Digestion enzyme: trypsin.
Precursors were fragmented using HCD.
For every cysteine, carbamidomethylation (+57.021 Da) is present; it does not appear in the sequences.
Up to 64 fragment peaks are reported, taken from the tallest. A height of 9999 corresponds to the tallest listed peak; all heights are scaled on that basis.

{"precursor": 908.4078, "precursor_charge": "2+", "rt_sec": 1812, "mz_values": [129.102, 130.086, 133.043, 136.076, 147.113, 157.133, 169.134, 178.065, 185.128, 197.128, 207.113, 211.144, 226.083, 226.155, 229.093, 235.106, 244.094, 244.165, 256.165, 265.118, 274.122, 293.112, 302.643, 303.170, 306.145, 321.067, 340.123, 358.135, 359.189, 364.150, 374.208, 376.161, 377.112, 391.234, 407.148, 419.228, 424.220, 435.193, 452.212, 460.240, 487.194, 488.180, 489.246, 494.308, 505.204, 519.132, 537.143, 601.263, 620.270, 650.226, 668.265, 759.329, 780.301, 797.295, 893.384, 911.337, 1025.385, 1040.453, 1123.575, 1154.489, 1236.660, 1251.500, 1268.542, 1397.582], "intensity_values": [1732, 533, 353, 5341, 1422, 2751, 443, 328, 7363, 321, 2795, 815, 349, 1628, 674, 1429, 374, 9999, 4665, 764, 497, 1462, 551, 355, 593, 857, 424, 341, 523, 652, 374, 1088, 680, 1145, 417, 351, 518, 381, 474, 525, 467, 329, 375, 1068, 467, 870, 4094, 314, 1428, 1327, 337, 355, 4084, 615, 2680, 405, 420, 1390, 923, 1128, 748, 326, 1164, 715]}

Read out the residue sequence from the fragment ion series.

The precursor ion at m/z 908.4078 carries charge 2+, so its neutral mass is 1814.801 Da.

y ladder (C-terminus first), start = water + proton (19.018):
y1 147.113: +128.095 = K
y2 244.165: +97.052 = P
y3 359.189: +115.024 = D
y4 460.240: +101.051 = T
y5 620.270: +160.030 = C(+57.02)
y6 780.301: +160.031 = C(+57.02)
y7 893.384: +113.083 = L/I
y8 1040.453: +147.069 = F
y9 1154.489: +114.036 = N
y10 1268.542: +114.053 = N
y11 1397.582: +129.040 = E
Delta mass, final y ion to intact peptide (MH+): 418.23 = an open gap

b ladder, starting at 1.007 for a proton, read from the N-terminus:
b2 185.128: +184.121 = maybe A + L/I; order not shown
b3 256.165: +71.037 = A
b4 419.228: +163.063 = Y

Combined: {184.121}AYENNFLCCTDPK. These steps give only the mass of each gap. Read L as L or I.

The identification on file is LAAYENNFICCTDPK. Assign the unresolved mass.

The gap of 184.121 is LA, calculated 184.121.
Calculated mass 1814.797 Da; observed 1814.801 Da.

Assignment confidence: very strong, 99%
Interpreted peaks: 244.165 [y2]; 185.128 [b2]; 136.076 [immonium Y]; 256.165 [b3]; 537.143 [int. CCTD]; 780.301 [y6]; 207.113 [int. AY-CO]; 157.133 [a2]; 893.384 [y7]; 129.102 [y1-H2O]; 226.155 [y2-H2O]; 293.112 [int. YE]; 235.106 [int. AY]; 620.270 [y5]; 147.113 [y1]; 1040.453 [y8]; 1268.542 [y10]; 391.234 [a4]; 1154.489 [y9]; 376.161 [int. NNF]; 321.067 [int. CC]; 265.118 [int. YE-CO]; 1397.582 [y11]; 377.112 [int. CTD]; 229.093 [int. NN]; 364.150 [int. AYE]; 306.145 [int. AAY]; 130.086 [y1-NH3]; 460.240 [y4]; 359.189 [y3]; 274.122 [int. IC]; 505.204 [int. ENNF]; 340.123 [int. ENN-H2O]; 489.246 [int. NNFI]; 244.094 [int. EN]; 759.329 [b7-NH3]; 133.043 [immonium C(cam)]; 419.228 [b4]; 226.083 [int. EN-H2O]; 358.135 [int. ENN]